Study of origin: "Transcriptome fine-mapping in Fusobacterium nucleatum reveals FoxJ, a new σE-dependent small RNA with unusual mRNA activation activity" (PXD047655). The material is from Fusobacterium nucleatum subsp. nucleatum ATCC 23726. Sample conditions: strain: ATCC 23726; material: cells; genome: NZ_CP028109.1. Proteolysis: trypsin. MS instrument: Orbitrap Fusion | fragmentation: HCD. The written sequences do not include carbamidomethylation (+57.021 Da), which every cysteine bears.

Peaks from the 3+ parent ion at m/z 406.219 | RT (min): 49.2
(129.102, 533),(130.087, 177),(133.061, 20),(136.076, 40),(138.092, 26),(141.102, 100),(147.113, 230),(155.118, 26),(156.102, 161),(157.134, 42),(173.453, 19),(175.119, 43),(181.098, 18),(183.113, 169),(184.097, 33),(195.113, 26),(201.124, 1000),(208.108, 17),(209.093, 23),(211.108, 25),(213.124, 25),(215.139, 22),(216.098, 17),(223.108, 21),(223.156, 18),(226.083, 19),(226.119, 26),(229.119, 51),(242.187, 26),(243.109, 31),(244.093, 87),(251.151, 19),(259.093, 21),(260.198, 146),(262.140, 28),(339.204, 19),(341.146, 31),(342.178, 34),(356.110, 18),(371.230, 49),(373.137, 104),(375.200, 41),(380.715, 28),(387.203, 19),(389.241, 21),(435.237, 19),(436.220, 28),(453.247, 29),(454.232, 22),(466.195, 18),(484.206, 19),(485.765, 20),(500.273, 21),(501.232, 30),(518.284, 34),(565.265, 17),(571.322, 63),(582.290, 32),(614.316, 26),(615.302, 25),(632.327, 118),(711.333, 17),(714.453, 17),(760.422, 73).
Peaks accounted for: y1 +K at 147.11 | y2 +L at 260.20 | y3 +E at 389.24 | y4 +E at 518.28 | y5 +N at 632.33 | y6 +K at 760.42 | y6++ at 380.72 | b2 +DI at 229.12 | y1-H2O at 129.10 | y1-NH3 at 130.09 | y2-H2O at 242.19 | y3-H2O at 371.23 | y4-H2O at 500.27 | y5-H2O at 614.32 | y5-NH3 at 615.30 | y8-H2O++ at 485.77 | b2-H2O at 211.11 | a2 at 201.12 | internal NE-CO at 216.10 | internal NE-H2O at 226.08 | internal NE at 244.09 | internal EE at 259.09 | internal NEE at 373.14 | internal KNEE at 501.23
Proposed sequence: DIEVKNEELK (0.99)
Molecular formula: C52H89N13O20
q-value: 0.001
Organism: Fusobacterium nucleatum
Precursor neutral mass: 1215.635 Da
Order not shown by the fragments: D1-I2, E3-V4